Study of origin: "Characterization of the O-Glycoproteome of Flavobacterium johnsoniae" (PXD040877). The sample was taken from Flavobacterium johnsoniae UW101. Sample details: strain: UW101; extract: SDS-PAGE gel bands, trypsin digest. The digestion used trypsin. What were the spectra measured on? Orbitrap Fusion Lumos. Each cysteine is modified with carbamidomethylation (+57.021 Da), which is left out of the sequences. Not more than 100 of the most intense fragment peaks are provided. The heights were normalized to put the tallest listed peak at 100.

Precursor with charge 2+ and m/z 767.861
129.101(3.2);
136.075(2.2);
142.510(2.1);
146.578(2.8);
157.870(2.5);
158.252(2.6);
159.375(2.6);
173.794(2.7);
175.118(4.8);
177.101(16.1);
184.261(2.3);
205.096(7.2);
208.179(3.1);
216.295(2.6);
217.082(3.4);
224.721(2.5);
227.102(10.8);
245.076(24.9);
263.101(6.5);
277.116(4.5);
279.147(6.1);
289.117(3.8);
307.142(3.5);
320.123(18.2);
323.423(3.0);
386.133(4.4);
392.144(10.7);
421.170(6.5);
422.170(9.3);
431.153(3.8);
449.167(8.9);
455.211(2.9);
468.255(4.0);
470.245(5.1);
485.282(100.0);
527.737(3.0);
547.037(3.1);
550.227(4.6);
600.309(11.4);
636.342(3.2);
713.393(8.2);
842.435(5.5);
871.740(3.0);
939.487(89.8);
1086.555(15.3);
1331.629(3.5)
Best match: GFDEFPEIDPNVR (near certain, 99%)
Modifications: none
Explained intensity: 82%
Precursor neutral mass: 1533.707 Da
Order not shown by the fragments: G1-F2, P10-V12
Assignments:
m/z 175.118: y1 +R
m/z 485.282: y4 +PNV
m/z 600.309: y5 +D
m/z 713.393: y6 +I
m/z 842.435: y7 +E
m/z 939.487: y8 +P
m/z 470.245: y8^2+
m/z 1086.555: y9 +F
m/z 205.096: b2 +GF
m/z 320.123: b3 +D
m/z 449.167: b4 +E
m/z 468.255: y4-NH3
m/z 431.153: b4-H2O
m/z 177.101: a2
m/z 421.170: a4
m/z 217.082: internal DE-CO
m/z 227.102: internal PE
m/z 245.076: internal DE
m/z 263.101: internal FD
m/z 277.116: internal EF
m/z 392.144: internal FDE
m/z 455.211: internal PEID